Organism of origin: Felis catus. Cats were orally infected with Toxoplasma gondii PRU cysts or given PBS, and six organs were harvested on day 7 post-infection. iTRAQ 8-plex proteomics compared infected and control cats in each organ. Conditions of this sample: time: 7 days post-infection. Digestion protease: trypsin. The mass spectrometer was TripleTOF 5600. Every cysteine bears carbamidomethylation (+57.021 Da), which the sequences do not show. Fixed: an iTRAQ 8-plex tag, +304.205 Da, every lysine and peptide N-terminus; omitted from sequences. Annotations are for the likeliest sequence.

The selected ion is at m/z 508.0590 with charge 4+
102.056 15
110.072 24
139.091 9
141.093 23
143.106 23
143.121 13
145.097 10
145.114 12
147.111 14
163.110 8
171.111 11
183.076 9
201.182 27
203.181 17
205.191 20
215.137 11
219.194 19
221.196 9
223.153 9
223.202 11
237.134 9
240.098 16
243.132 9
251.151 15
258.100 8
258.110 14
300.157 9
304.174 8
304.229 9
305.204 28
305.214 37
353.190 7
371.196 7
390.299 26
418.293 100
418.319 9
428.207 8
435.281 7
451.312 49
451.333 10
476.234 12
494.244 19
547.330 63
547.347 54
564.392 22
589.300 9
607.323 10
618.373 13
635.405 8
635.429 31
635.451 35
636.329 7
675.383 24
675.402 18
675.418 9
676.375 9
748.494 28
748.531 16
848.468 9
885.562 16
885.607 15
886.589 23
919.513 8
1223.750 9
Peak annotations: 110.072 [immonium H], 390.299 [a1], 418.293 [b1], 451.312 [y1], 547.347 [b2], 564.392 [y2], 618.373 [b3], 635.429 [y3], 675.402 [b4], 748.531 [y4], 885.562 [y5], 1223.750 [y8-H2O]
Sequence: LEAGLEQVHLALK
Est. probability: 0.99
Formula: C78[13C]14H157N23[15N]2O25 | Precursor error: -6.1 ppm | Intensity explained: 33% | Bond coverage: 9 of 12 | Protein match: C2 domain-containing protein (DYSF, A0ABI7XT33) | Protein positions: 705-717 | Residues whose order the peaks leave open: L5-V8